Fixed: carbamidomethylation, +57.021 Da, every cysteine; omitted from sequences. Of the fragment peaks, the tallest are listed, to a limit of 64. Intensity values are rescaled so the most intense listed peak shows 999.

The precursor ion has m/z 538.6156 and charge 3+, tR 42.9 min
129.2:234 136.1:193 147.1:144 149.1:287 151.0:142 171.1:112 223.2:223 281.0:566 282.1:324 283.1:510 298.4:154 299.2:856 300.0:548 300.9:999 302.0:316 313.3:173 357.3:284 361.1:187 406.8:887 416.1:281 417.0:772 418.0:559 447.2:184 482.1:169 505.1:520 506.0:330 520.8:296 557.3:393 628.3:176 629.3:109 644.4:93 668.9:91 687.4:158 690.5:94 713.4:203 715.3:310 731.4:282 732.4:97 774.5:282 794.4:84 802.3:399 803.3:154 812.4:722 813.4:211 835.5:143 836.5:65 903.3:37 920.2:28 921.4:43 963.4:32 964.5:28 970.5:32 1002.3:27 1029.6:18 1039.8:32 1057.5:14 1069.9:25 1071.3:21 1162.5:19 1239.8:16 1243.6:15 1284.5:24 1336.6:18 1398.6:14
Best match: CREPTSAPSAPTLVK, 99%
Molecular formula: C68H116N20O23S; Mass error: +0.4 ppm; Intensity explained: 36%; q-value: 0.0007; Protein: Titin isoform X1 (ttn.2, A0AC58GHF7); Position in protein: 26942-26956; Protein's organism: Danio rerio; Stretches of unproven order: C1-P4, S9-A10, P11-V14
Matched peaks: 129.2 -> y1-H2O+ | 147.1 -> y1+ | 299.2 -> b2-H2O+ | 406.8 -> y8++ | 557.3 -> y5+ | 628.3 -> y6+ or b12++ | 644.4 -> b5+ | 713.4 -> b6-H2O+ | 715.3 -> y7+ | 731.4 -> b6+ | 732.4 -> b6+ isotope | 794.4 -> y8-H2O+ | 802.3 -> b7+ | 803.3 -> b7+ isotope | 812.4 -> y8+ | 813.4 -> y8+ isotope | 970.5 -> y10+ | 1057.5 -> b10+ | 1071.3 -> y11+

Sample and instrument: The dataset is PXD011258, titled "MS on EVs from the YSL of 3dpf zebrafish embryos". Sample source (organism): Danio rerio. Protease used: trypsin. Spectra were acquired by HCD fragmentation; the instrument was LTQ Orbitrap. Fragment tolerance: 0.5 m/z.